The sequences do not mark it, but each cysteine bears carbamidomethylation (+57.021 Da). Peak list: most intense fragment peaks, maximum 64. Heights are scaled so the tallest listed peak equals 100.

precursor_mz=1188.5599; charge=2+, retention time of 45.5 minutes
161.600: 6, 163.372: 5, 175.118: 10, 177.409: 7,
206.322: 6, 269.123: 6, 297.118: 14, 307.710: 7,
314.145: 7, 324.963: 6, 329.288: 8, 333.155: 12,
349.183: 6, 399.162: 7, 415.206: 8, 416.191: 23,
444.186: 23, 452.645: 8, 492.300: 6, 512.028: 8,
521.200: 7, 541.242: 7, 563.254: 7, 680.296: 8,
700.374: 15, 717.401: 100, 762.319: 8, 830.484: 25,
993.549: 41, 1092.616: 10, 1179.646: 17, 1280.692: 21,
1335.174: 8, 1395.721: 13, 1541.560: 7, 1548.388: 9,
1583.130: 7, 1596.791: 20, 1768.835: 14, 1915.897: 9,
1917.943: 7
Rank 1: QGAGFFGDSNDTSVYLPANFLR (confident, 99%)
Formula: C107H154N28O34
Calculated mass: 2375.1182 Da
Error: -5.5 ppm
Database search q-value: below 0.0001
Neutral mass: 2375.105 Da
Fragment assignments: {"y6": 717.401, "y8": 993.549, "y7": 830.484, "b5-NH3": 444.186, "y11": 1280.692, "y14": 1596.791, "y10": 1179.646, "y6-NH3": 700.374, "y16": 1768.835, "b4-NH3": 297.118, "y12": 1395.721, "int ANF": 333.155, "y9": 1092.616, "y1": 175.118, "y17": 1915.897, "b8-H2O": 762.319, "b4": 314.145}

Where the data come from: Sample: Flavobacterium johnsoniae UW101. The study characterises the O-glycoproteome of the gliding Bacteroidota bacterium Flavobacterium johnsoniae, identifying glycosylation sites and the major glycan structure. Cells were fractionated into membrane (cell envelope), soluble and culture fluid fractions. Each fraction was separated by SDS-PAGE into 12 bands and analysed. Sample conditions: strain: UW101; material: soluble fraction; extract: SDS-PAGE gel bands, trypsin digest. Protease for the digest: trypsin. The experiment used Orbitrap Fusion Lumos as its mass spectrometer.